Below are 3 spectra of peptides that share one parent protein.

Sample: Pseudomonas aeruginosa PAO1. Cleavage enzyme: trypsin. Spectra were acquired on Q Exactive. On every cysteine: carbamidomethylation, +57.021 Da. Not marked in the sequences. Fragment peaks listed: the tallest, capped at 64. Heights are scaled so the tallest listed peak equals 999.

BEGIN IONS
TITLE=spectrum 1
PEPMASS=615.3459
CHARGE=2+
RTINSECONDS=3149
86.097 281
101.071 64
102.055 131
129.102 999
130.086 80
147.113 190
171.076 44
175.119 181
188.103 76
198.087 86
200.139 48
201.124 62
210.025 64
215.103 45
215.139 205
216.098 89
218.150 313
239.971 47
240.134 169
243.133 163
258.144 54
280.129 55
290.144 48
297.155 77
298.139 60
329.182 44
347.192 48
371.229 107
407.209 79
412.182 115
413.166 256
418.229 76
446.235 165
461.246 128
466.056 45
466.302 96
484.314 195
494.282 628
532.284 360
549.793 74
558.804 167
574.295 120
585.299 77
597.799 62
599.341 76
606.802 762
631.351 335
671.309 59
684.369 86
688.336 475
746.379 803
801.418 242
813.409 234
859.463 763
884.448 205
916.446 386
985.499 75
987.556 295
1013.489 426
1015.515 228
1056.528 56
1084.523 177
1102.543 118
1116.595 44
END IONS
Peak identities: 175.119: y1, 461.246: y4, 532.284: y5, 631.351: y6, 746.379: y7, 859.463: y8, 987.556: y9, 494.282: y9++, 1116.595: y10, 558.804: y10++, 243.133: b2, 371.229: b3, 484.314: b4, 599.341: b5, 549.793: y10-H2O++, 466.302: b4-H2O, 215.139: a2, 240.134: VAS-H2O internal, 258.144: VAS internal, 86.097: imm L/I, 101.071: imm Q, 102.055: imm E
Plausible peptides:
* IEKLDVASQAR (0.99)
Apparently also in the isolation window: RVEAEVEAEAK (2+), giving 147.113: y1, 218.150: y2, 347.192: y3, 418.229: y4, 585.299: b5, 684.369: b6, 813.409: b7, 884.448: b8, 1013.489: b9, 1084.523: b10

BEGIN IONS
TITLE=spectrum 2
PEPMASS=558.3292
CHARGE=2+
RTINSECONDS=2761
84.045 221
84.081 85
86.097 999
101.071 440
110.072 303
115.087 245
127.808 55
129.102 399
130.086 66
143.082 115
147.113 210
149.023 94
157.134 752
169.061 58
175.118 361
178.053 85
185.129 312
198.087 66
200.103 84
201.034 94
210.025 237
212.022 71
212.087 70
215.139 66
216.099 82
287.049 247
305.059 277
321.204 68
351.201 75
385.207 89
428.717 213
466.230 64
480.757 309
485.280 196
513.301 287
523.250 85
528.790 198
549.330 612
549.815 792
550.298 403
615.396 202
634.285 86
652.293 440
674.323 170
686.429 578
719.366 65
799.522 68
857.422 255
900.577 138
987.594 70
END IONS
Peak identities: 147.113: y1, 615.396: y5, 686.429: y6, 799.522: y7, 900.577: y8, 987.594: y9, 216.099: b2, 485.280: b9++, 129.102: y1-H2O, 130.086: y1-NH3, 198.087: b2-H2O, 101.071: a1, 549.330: p-H2O++, 549.815: p-NH3++, 84.045: imm Q-NH3, 84.081: imm K-NH3, 86.097: imm L/I
Plausible peptides:
* QSTIANVVRK (0.99)

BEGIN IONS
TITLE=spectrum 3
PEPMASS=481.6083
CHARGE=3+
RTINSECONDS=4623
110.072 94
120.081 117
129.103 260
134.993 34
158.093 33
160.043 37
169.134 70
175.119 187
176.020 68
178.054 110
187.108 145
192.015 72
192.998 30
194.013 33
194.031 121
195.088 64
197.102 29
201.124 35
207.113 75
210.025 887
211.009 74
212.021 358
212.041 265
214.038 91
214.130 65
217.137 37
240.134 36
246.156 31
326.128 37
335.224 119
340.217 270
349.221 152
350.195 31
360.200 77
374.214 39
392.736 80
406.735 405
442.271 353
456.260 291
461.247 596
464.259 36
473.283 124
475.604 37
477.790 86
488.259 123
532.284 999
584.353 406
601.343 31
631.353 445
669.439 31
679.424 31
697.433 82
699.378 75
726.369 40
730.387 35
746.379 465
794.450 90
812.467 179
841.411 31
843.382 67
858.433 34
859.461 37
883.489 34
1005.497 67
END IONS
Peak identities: 175.119: y1, 246.156: y2, 374.214: y3, 461.247: y4, 532.284: y5, 631.353: y6, 746.379: y7, 859.461: y8, 214.130: b2, 456.260: b4, 584.353: b5, 697.433: b6, 349.221: b6++, 812.467: b7, 406.735: b7++, 158.093: y1-NH3, 197.102: b2-NH3, 679.424: b6-H2O, 340.217: b6-H2O++, 794.450: b7-H2O, 669.439: a6, 475.604: p-H2O+++
Plausible peptides:
* GRIEKLDVASQAR (0.99)

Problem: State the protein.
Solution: ATP synthase subunit alpha (atpA, Q9HT18).

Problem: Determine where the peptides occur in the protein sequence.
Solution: GRIEKLDVASQAR (15-27), IEKLDVASQAR (17-27), QSTIANVVRK (203-212).

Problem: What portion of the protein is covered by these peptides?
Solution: 4%, that is 23 of 514 residues.